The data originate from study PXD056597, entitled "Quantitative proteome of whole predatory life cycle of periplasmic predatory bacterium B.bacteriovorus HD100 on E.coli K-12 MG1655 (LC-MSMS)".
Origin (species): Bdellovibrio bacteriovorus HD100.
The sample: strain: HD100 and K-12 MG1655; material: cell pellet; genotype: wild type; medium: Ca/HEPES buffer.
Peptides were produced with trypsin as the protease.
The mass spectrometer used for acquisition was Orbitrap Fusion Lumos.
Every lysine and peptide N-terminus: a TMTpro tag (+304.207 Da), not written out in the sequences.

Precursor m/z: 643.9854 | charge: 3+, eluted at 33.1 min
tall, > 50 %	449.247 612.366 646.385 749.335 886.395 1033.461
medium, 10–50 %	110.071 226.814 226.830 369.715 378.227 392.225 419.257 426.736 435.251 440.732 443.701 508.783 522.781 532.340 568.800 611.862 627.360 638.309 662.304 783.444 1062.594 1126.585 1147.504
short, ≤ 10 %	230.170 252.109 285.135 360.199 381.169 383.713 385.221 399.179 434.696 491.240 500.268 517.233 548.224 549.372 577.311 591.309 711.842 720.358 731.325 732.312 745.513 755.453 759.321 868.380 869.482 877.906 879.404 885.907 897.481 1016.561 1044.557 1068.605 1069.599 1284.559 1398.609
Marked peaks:
mz,ion
110.07,imm. H
252.11,NH internal
285.14,FH internal
360.20,y3
383.71,b4-NH3^2
392.23,b4^2
399.18,HNF internal
419.26,b1
434.70,y8-H2O^2
440.73,b5-NH3^2
443.70,y8^2
449.25,b5^2
491.24,y4
517.23,y9^2
522.78,b6^2
532.34,b2
591.31,b7^2
638.31,precursor-NH3^3
646.39,b3
662.30,y6
711.84,b10-NH3^2
720.36,b10^2
731.33,y7-H2O
732.31,y7-NH3
749.34,y7
755.45,a4
783.44,b4
868.38,y8-H2O
886.40,y8
897.48,b5
1016.56,a6
1033.46,y9
1044.56,b6
1147.50,y10
1284.56,y11
1398.61,y12
Leading candidate: NLNHNFHSGNMQGR
Confidence: very high, 99%
Modified residues: only the fixed ones; Formula: C74[13C]7H125N27[15N]2O24S; Monoisotopic mass: 1928.9349 Da; Mass error: -0.2 ppm; Share of listed intensity explained: 68%; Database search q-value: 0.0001; Taxon: Bdellovibrio bacteriovorus; Observed mass: 1928.934 Da